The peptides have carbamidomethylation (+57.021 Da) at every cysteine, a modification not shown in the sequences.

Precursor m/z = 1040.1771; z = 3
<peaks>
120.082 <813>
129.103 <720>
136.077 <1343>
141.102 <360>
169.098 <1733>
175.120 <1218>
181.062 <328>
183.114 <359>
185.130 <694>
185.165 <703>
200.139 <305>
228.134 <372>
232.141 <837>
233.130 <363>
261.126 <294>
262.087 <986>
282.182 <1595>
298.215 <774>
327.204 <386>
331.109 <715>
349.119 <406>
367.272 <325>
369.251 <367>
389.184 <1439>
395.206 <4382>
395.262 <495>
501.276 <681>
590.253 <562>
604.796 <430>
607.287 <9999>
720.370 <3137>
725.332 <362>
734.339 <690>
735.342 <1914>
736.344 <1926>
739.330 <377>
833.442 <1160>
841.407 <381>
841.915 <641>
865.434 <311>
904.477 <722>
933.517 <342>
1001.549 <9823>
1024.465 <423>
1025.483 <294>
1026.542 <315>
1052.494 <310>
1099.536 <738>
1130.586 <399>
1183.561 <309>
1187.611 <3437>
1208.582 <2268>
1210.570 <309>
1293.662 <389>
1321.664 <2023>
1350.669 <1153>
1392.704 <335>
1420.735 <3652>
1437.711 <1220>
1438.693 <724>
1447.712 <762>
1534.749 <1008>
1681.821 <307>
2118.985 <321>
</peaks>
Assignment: ALIAALEHNCDLVNM[Oxidation]SYGEPALLPDYGR
Assignment confidence: very high
Mods: oxidation on M15
Precursor error: +6.3 ppm
Cleavages seen: 18 of 27
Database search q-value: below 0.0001
Ion assignments:
<peaks>
120.082 <813> <?>
129.103 <720> <?>
136.077 <1343> <imm Y>
141.102 <360> <PA-CO internal>
169.098 <1733> <PA internal>
175.120 <1218> <y_1>
181.062 <328> <?>
183.114 <359> <?>
185.130 <694> <b_2>
185.165 <703> <?>
200.139 <305> <?>
228.134 <372> <?>
232.141 <837> <y_2>
233.130 <363> <?>
261.126 <294> <?>
262.087 <986> <NM[Oxidation] internal>
282.182 <1595> <PAL internal>
298.215 <774> <b_3>
327.204 <386> <LVN internal>
331.109 <715> <NM[Oxidation]S-H2O internal>
349.119 <406> <NM[Oxidation]S internal>
367.272 <325> <?>
369.251 <367> <b_4>
389.184 <1439> <?>
395.206 <4382> <y_3>
395.262 <495> <?>
501.276 <681> <y_9^2>
590.253 <562> <y_5-NH3>
604.796 <430> <b_11^2>
607.287 <9999> <y_5>
720.370 <3137> <y_6>
725.332 <362> <?>
734.339 <690> <?>
735.342 <1914> <?>
736.344 <1926> <?>
739.330 <377> <?>
833.442 <1160> <y_7>
841.407 <381> <b_15^2>
841.915 <641> <b_15^2+i>
865.434 <311> <?>
904.477 <722> <?>
933.517 <342> <b_9>
1001.549 <9823> <y_9>
1024.465 <423> <?>
1025.483 <294> <?>
1026.542 <315> <?>
1052.494 <310> <?>
1099.536 <738> <?>
1130.586 <399> <y_10>
1183.561 <309> <?>
1187.611 <3437> <y_11>
1208.582 <2268> <b_11>
1210.570 <309> <?>
1293.662 <389> <a_12>
1321.664 <2023> <b_12>
1350.669 <1153> <y_12>
1392.704 <335> <?>
1420.735 <3652> <b_13>
1437.711 <1220> <y_13>
1438.693 <724> <?>
1447.712 <762> <?>
1534.749 <1008> <?>
1681.821 <307> <b_15>
2118.985 <321> <?>
</peaks>

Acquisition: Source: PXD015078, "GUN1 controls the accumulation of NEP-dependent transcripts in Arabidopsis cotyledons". The biological source of the sample is Arabidopsis thaliana. Experimental condition: strain: Col-0; genotype: wild type; material: seedlings (cotyledons); treatment: none (no lincomycin); time: 6 days after sowing; extract: soluble protein fraction. The peptides result from digestion with trypsin. Analysis was carried out on Q Exactive.